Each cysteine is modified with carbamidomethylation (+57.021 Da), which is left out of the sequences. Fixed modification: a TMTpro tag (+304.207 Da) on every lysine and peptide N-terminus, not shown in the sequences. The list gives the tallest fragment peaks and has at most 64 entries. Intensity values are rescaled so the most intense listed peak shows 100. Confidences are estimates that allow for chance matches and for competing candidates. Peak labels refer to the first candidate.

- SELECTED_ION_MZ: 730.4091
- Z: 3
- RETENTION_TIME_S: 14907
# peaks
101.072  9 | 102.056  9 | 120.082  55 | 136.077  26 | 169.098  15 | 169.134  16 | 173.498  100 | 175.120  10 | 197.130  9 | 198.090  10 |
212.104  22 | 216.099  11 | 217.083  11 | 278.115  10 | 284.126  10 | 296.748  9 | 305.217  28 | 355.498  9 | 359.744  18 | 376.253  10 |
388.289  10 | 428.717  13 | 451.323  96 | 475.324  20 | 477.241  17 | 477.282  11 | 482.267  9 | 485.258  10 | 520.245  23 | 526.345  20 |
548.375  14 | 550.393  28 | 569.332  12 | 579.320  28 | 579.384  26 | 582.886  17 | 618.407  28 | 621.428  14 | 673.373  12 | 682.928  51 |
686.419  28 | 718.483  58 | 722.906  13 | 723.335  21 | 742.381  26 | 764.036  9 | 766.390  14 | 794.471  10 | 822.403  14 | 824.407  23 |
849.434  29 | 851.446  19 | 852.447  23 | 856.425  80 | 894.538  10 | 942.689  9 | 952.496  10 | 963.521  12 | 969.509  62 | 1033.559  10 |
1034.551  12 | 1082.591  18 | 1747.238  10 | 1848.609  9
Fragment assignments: no ion series assigned
Match: unassigned
Observed mass: 2188.205 Da

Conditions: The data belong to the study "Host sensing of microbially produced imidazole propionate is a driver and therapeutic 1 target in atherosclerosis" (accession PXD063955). Biological source: Mus musculus. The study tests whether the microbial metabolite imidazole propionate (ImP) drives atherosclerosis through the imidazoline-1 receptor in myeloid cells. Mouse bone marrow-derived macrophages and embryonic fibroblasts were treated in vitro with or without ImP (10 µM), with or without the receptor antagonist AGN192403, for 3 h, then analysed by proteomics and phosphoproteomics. The proteins were cleaved with trypsin. Instrument: Orbitrap Fusion, HCD.